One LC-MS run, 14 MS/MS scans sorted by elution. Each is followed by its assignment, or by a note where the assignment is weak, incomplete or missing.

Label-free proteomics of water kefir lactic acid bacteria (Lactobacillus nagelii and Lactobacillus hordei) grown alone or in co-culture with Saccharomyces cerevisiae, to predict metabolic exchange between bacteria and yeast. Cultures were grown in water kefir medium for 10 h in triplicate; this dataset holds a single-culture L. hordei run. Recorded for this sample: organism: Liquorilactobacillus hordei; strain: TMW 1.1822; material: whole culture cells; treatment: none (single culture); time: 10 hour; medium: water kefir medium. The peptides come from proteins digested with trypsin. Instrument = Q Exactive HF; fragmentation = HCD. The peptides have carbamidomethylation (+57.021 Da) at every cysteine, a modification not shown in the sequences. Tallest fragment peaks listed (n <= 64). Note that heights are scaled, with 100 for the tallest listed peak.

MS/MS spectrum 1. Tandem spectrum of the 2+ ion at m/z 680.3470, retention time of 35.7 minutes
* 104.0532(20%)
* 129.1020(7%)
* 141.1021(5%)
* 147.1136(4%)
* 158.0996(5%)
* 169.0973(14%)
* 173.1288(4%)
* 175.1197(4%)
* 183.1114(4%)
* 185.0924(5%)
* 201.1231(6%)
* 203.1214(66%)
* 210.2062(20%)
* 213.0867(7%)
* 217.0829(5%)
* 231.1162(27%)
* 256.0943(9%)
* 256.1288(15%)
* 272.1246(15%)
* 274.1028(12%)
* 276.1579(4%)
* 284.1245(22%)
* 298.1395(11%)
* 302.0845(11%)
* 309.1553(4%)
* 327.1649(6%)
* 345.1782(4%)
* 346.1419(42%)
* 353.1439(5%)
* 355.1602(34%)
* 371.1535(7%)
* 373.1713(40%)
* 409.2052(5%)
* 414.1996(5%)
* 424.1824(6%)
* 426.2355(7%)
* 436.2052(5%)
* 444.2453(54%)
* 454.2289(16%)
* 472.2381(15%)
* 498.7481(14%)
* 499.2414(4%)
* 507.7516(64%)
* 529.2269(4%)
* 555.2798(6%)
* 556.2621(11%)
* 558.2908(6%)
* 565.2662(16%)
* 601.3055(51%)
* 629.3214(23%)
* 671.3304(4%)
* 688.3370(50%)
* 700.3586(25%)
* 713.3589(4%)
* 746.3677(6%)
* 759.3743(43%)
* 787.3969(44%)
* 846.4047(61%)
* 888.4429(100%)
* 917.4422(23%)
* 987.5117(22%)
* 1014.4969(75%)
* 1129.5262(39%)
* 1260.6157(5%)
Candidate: VGDTVTSAANPAEK, probability 90%
Modifications: none; Calculated monoisotopic mass: 1358.6678 Da; Matched intensity: 38%; Stretches of unproven order: G2-D3, P11-A12
Marked peaks: 888.4429 = y9, 444.2453 = y4, 787.3969 = y8, 373.1713 = b4, 355.1602 = b4-H2O, 700.3586 = y7, 629.3214 = y6, 987.5117 = y10, 454.2289 = b5-H2O, 472.2381 = b5, 272.1246 = b3, 274.1028 = int. GDT, 298.1395 = int. PAE, 256.0943 = int. GDT-H2O, 426.2355 = y4-H2O, 129.1020 = a2, 555.2798 = b6-H2O, 558.2908 = y5, 436.2052 = y9-NH3++, 1260.6157 = y13, 147.1136 = y1, 276.1579 = y2, 671.3304 = parent-H2O++, 345.1782 = a4, 713.3589 = b8-H2O

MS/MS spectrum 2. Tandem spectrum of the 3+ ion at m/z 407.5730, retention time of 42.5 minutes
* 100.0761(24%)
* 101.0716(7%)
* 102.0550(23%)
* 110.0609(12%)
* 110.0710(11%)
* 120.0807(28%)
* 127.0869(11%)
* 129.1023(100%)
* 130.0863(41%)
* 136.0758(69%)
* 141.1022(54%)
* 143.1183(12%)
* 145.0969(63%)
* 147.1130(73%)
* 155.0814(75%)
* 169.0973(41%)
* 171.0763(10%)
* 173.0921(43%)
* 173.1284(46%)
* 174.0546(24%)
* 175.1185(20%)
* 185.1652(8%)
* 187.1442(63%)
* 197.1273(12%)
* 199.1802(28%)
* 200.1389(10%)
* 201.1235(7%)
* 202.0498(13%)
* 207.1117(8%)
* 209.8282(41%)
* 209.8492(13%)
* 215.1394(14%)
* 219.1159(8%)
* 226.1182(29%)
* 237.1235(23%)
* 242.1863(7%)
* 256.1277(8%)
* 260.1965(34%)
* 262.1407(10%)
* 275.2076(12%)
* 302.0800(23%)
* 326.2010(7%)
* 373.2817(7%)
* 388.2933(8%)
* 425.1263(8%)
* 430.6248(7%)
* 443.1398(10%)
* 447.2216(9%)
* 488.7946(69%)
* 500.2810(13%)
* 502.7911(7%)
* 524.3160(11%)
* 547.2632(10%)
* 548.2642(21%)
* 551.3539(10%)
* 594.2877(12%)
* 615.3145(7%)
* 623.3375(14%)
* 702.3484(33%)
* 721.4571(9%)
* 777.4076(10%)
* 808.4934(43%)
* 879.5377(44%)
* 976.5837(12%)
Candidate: ATAPASGLYLKK as its M+1 isotope, probability 99%
Modifications: none; Calculated monoisotopic mass: 1218.6972 Da; Matched intensity: 47%; Stretches of unproven order: A1-T2, G7-L8
Marked peaks: 129.1023 = y1-H2O, 155.0814 = b2-H2O, 147.1130 = y1, 488.7946 = y9++, 136.0758 = immonium Y, 145.0969 = a2, 879.5377 = y8, 173.0921 = b2, 808.4934 = y7, 130.0863 = y1-NH3, 226.1182 = b3-H2O, 976.5837 = y9, 275.2076 = y2, 524.3160 = y10++, 551.3539 = y4, 721.4571 = y6, 388.2933 = y3, 256.1277 = int. PAS, 326.2010 = y9+++

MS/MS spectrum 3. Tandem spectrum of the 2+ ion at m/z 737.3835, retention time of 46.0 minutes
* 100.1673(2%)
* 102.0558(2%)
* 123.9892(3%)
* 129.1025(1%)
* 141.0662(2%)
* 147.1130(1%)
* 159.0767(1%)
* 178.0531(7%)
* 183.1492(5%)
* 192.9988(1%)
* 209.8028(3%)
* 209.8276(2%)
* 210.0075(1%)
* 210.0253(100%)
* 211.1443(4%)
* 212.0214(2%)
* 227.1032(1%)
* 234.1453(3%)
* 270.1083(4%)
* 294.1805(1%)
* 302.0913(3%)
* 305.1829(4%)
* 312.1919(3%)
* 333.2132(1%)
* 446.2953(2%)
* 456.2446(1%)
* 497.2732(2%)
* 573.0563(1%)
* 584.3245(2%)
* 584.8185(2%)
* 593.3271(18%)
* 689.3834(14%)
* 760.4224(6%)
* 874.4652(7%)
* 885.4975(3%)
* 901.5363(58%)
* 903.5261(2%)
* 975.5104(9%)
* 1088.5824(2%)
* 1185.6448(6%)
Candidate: ASEPLTNAPSTVASK as its M+1 isotope, probability 99%
Modifications: none; Calculated monoisotopic mass: 1471.7518 Da; Matched intensity: 31%; Stretches of unproven order: A1-S2, P4-L5, P9-V12
Marked peaks: 593.3271 = y12++, 689.3834 = y7, 975.5104 = y10, 874.4652 = y9, 760.4224 = y8, 1185.6448 = y12, 270.1083 = b3-H2O, 305.1829 = y3, 234.1453 = y2, 312.1919 = int. PLT, 584.3245 = y12-H2O++, 497.2732 = int. PLTNA, 584.8185 = y12-NH3++, 141.0662 = b2-H2O, 102.0558 = immonium E, 456.2446 = int. PSTVA, 159.0767 = b2, 129.1025 = y1-H2O, 147.1130 = y1, 294.1805 = int. PLT-H2O

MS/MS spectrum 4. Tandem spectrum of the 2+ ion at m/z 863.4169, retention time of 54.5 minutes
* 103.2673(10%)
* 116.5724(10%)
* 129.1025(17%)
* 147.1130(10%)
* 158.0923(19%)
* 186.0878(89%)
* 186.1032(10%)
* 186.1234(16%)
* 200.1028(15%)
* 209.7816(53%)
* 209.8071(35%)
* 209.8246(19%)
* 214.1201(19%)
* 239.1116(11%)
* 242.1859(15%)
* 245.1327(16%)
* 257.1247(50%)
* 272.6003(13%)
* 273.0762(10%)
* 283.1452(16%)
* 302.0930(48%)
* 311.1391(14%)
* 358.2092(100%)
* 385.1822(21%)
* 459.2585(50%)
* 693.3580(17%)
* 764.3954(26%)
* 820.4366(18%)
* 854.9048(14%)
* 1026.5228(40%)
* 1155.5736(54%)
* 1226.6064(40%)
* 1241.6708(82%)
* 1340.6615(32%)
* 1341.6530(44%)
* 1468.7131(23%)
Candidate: NAAQNAEYVAYATPNK as its M+1 isotope, probability 99%
Modifications: none; Calculated monoisotopic mass: 1723.8166 Da; Matched intensity: 57%; Stretches of unproven order: N1-A2, Y8-V9, Y11-A12, P14-N15
Marked peaks: 358.2092 = y3, 186.0878 = b2, 1155.5736 = y10, 459.2585 = y4, 257.1247 = b3, 1226.6064 = y11, 1026.5228 = y9, 1340.6615 = y12, 764.3954 = y7, 1468.7131 = y13, 385.1822 = b4, 158.0923 = a2, 129.1025 = y1-H2O, 693.3580 = y6, 200.1028 = int. AQ, 239.1116 = b3-H2O, 147.1130 = y1

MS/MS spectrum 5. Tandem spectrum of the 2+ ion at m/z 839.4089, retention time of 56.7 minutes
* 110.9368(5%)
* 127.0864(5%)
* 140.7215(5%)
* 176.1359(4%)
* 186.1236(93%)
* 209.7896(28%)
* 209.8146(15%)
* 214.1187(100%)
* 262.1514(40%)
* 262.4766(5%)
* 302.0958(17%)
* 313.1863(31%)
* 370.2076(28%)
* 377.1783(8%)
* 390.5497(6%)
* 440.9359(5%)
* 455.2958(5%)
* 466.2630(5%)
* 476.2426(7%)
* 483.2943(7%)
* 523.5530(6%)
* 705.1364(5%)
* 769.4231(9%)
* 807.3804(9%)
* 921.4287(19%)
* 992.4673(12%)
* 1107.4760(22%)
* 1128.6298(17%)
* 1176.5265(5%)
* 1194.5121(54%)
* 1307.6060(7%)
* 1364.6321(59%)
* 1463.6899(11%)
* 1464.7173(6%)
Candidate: NVVGLSDANTTEVDSR as its M+1 isotope, probability 99%
Modifications: none; Calculated monoisotopic mass: 1675.8013 Da; Matched intensity: 79%; Stretches of unproven order: N1-V2, T10-E12, S15-R16
Marked peaks: 214.1187 = b2, 186.1236 = a2, 1364.6321 = y13, 1194.5121 = y11, 262.1514 = y2, 313.1863 = b3, 370.2076 = b4, 1107.4760 = y10, 921.4287 = y8, 992.4673 = y9, 1463.6899 = y14, 807.3804 = y7, 377.1783 = y3, 1307.6060 = y12, 483.2943 = b5, 476.2426 = y4, 455.2958 = a5, 1176.5265 = y11-H2O, 466.2630 = b5-NH3

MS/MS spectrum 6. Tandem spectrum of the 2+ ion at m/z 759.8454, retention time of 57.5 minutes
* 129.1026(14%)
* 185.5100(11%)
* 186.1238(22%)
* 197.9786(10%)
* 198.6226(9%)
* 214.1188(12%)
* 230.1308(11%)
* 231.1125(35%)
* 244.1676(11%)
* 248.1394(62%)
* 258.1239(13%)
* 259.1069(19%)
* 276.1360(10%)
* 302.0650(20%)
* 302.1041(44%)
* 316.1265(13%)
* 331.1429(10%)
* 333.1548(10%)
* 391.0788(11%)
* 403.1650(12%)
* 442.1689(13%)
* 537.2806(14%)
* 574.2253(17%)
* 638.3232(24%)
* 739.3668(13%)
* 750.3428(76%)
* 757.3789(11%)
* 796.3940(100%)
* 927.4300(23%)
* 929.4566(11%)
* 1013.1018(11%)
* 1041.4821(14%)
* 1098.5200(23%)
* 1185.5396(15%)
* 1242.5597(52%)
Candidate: QFGSGNMGTTNTFR as its M+1 isotope, probability 99%
Modifications: none; Calculated monoisotopic mass: 1516.6729 Da; Matched intensity: 66%; Stretches of unproven order: Q1-F2, N11-R14
Marked peaks: 796.3940 = y7, 750.3428 = parent-H2O++, 248.1394 = a2, 1242.5597 = y12, 638.3232 = y5, 1098.5200 = y10, 927.4300 = y8, 259.1069 = b2-NH3, 574.2253 = b6-NH3, 1185.5396 = y11, 1041.4821 = y9, 537.2806 = y4, 739.3668 = y6, 316.1265 = b3-NH3, 258.1239 = b2-H2O, 403.1650 = b4-NH3, 276.1360 = b2, 333.1548 = b3

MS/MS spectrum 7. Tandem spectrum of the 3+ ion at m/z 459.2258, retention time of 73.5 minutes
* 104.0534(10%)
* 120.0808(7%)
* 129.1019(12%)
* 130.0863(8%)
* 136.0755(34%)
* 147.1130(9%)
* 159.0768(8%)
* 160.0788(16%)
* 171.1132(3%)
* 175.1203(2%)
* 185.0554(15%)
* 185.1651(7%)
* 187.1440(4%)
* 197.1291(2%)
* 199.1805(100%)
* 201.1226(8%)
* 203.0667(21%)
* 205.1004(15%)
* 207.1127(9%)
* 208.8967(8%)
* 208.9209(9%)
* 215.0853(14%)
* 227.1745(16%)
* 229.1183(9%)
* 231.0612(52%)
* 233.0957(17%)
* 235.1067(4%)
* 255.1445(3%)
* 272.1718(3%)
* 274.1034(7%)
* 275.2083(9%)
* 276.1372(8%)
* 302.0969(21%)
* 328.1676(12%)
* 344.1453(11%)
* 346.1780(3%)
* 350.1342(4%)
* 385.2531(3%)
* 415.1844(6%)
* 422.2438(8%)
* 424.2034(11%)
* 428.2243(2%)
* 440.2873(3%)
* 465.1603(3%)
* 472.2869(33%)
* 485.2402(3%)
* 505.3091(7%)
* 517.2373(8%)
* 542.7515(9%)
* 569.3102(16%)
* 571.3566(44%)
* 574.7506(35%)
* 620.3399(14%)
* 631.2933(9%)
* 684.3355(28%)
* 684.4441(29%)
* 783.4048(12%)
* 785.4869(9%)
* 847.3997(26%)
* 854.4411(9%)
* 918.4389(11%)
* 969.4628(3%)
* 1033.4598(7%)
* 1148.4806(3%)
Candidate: LIDDAYDFM[+15.9949]KK as its M+1 isotope, probability 99%
Modifications: oxidation on M9; Calculated monoisotopic mass: 1373.6537 Da; Matched intensity: 68%; Stretches of unproven order: none
Marked peaks: 199.1805 = a2, 231.0612 = int. DD, 574.7506 = y9++, 136.0755 = immonium Y, 684.3355 = y5, 847.3997 = y6, 302.0969 = int. DDA, 203.0667 = int. DD-CO, 569.3102 = y4, 227.1745 = b2, 620.3399 = y5-CH4SO, 783.4048 = y6-CH4SO, 129.1019 = y1-H2O, 918.4389 = y7, 424.2034 = y6++, 344.1453 = int. IDD, 104.0534 = immonium M, 147.1130 = y1, 854.4411 = y7-CH4SO, 542.7515 = y9-CH4SO++, 229.1183 = int. ID, 631.2933 = y10++, 275.2083 = y2, 207.1127 = int. AY-CO, 201.1226 = int. ID-CO, 517.2373 = y8++, 422.2438 = y3, 276.1372 = int. M[+15.9949]K, 130.0863 = y1-NH3, 120.0808 = immonium F, 1033.4598 = y8, 505.3091 = y4-CH4SO, 415.1844 = int. IDDA, 235.1067 = int. AY, 350.1342 = int. DAY, 465.1603 = int. DDAY, 485.2402 = y8-CH4SO++, 1148.4806 = y9, 969.4628 = y8-CH4SO

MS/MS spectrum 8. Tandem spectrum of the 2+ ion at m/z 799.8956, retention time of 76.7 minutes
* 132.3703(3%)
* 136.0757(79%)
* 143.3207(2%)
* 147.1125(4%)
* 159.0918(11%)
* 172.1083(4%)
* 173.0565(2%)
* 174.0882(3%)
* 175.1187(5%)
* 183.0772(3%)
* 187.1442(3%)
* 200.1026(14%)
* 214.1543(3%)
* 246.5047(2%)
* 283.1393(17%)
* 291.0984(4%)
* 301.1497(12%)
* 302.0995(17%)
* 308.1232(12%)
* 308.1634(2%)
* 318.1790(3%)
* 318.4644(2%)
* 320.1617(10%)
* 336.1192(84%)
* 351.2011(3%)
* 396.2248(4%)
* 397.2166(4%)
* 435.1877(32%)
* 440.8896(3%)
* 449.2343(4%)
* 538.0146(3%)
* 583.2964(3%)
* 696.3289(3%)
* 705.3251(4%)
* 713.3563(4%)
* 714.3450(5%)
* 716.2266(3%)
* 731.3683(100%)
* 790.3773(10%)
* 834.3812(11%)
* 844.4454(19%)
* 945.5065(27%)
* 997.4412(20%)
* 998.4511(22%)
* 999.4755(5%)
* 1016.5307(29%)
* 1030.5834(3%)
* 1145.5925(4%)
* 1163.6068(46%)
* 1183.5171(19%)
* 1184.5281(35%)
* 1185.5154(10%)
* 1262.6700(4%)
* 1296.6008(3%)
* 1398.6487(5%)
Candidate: DGYVFATLPANTSNK as its M+1 isotope, probability 99%
Modifications: none; Calculated monoisotopic mass: 1596.7784 Da; Matched intensity: 67%; Stretches of unproven order: D1-G2, P9-N11, T12-N14
Marked peaks: 731.3683 = y7, 336.1192 = b3, 136.0757 = immonium Y, 1163.6068 = y11, 435.1877 = b4, 1016.5307 = y10, 945.5065 = y9, 844.4454 = y8, 283.1393 = int. PAN, 308.1232 = a3, 320.1617 = int. GYV, 790.3773 = parent-H2O++, 714.3450 = y7-NH3, 1262.6700 = y12, 147.1125 = y1, 396.2248 = int. LPAN, 449.2343 = y4, 1145.5925 = y11-H2O, 713.3563 = y7-H2O, 318.1790 = int. VFA, 173.0565 = b2

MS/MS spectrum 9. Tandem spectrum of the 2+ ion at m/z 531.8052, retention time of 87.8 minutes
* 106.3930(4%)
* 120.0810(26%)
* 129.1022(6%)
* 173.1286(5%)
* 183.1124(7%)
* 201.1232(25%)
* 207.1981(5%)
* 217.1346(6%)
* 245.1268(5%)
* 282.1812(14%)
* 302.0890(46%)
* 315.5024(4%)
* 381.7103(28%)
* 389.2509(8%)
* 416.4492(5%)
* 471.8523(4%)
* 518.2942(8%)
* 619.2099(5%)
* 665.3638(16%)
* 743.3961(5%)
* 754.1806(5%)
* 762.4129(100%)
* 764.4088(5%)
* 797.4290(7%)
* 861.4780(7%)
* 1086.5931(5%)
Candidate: LSVPFELTR as its M+1 isotope, probability 99%
Modifications: none; Calculated monoisotopic mass: 1060.5917 Da; Matched intensity: 71%; Stretches of unproven order: L1-S2, L7-R9
Marked peaks: 762.4129 = y6, 381.7103 = y6++, 120.0810 = immonium F, 201.1232 = b2, 665.3638 = y5, 282.1812 = b3-H2O, 518.2942 = y4, 389.2509 = y3, 861.4780 = y7, 183.1124 = b2-H2O, 217.1346 = int. PF-CO, 245.1268 = int. PF, 173.1286 = a2

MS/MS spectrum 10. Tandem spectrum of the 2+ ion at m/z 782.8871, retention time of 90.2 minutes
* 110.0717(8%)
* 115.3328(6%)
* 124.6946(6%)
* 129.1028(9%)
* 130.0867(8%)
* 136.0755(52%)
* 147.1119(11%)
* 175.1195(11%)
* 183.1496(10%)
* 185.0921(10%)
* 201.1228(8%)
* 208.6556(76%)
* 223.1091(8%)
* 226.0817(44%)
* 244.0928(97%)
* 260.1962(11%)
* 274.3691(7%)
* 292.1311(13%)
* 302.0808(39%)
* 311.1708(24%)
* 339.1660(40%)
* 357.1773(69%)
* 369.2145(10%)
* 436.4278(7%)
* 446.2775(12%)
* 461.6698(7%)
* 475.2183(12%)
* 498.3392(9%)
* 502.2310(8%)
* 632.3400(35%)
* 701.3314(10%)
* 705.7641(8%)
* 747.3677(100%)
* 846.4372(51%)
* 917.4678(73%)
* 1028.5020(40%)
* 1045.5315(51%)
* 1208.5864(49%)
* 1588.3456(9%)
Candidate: ENLYQAVN[+0.9840]GEWLK, probability 99%
Modifications: deamidation on N8; Calculated monoisotopic mass: 1563.7569 Da; Matched intensity: 74%; Stretches of unproven order: E1-N2, G9-E10
Marked peaks: 747.3677 = y6, 244.0928 = b2, 917.4678 = y8, 357.1773 = b3, 136.0755 = immonium Y, 846.4372 = y7, 1045.5315 = y9, 1208.5864 = y10, 226.0817 = b2-H2O, 1028.5020 = y9-NH3, 339.1660 = b3-H2O, 632.3400 = y5, 292.1311 = int. YQ, 446.2775 = y3, 147.1119 = y1, 260.1962 = y2, 701.3314 = b6-H2O, 129.1028 = y1-H2O, 502.2310 = b4-H2O, 130.0867 = y1-NH3

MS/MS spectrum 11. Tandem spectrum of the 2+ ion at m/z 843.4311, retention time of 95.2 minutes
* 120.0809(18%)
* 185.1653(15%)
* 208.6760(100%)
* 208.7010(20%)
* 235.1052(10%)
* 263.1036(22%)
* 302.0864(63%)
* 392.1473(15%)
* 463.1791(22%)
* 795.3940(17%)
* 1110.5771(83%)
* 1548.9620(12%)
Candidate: FDEAITTIQESLYR, probability 85%
Modifications: none; Calculated monoisotopic mass: 1684.8308 Da; Matched intensity: 47%; Stretches of unproven order: F1-D2, T6-I8, Q9-R14
Marked peaks: 1110.5771 = y9, 263.1036 = b2, 463.1791 = b4, 120.0809 = immonium F, 795.3940 = y6, 392.1473 = b3, 235.1052 = a2

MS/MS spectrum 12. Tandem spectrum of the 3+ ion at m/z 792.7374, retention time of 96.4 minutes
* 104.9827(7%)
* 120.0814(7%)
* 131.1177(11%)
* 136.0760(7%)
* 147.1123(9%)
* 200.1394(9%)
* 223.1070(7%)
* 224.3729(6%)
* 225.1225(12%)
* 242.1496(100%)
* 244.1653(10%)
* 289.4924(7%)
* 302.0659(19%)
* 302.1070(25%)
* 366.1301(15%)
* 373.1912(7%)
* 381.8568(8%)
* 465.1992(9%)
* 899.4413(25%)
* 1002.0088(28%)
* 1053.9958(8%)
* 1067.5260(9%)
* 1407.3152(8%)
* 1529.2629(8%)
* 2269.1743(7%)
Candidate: LQMPTLITYGEHETMPLTTAK as its M+1 isotope, probability 60%
Marked peaks: 242.1496 = b2, 1002.0088 = y18++, 225.1225 = b2-NH3, 147.1123 = y1, 1067.5260 = y19++, 200.1394 = y2-H2O, 136.0760 = immonium Y, 373.1912 = b3

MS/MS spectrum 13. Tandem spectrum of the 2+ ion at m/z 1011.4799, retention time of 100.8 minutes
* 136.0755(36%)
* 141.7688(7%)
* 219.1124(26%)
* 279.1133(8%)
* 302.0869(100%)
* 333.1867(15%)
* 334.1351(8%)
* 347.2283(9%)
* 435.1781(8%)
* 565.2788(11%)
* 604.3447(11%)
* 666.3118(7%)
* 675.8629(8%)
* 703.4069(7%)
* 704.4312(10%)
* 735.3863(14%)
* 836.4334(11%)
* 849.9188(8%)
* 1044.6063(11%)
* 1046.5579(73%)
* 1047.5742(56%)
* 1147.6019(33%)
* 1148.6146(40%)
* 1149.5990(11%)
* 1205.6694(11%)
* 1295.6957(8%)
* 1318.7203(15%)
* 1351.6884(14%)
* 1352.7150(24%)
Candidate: AFDTSM[+15.9949]GFTPLTGLTMGTR as its M+2 isotope, probability 99%
Modifications: oxidation on M6; Calculated monoisotopic mass: 2018.9441 Da; Matched intensity: 41%; Stretches of unproven order: A1-F2, T4-M6, G7-F8, P10-L11, G13-L14, T15-M16, G17-R19
Marked peaks: 1046.5579 = y10, 1148.6146 = y11 isotope, 1147.6019 = y11, 219.1124 = b2, 333.1867 = y3, 735.3863 = y7, 1351.6884 = y13, 836.4334 = y8, 565.2788 = y5, 334.1351 = b3

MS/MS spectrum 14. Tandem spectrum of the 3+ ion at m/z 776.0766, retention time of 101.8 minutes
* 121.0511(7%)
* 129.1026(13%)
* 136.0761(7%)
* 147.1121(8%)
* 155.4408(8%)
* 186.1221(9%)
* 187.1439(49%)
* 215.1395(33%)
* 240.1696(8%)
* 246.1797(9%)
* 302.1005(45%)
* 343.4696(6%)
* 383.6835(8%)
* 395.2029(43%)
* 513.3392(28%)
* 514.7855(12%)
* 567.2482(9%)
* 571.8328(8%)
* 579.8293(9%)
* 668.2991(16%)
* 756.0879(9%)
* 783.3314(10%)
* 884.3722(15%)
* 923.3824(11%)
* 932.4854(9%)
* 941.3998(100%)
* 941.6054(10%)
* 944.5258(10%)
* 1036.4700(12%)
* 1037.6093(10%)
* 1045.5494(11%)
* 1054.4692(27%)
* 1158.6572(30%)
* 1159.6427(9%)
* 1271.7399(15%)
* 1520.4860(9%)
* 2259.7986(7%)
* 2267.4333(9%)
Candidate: TISNGKPFSILLLGTDTGDYGR as its M+1 isotope, probability 99%
Modifications: none; Calculated monoisotopic mass: 2324.2012 Da; Matched intensity: 64%; Stretches of unproven order: T1-I2, S3-S9, G18-D19, Y20-R22
Marked peaks: 941.3998 = y9, 187.1439 = a2, 395.2029 = y3, 215.1395 = b2, 1158.6572 = b11, 1054.4692 = y10, 668.2991 = y6, 884.3722 = y8, 1271.7399 = b12, 1036.4700 = y10-H2O, 923.3824 = y9-H2O, 1045.5494 = b10, 783.3314 = y7, 567.2482 = y5, 932.4854 = b9, 579.8293 = b11++, 186.1221 = int. GK, 136.0761 = immonium Y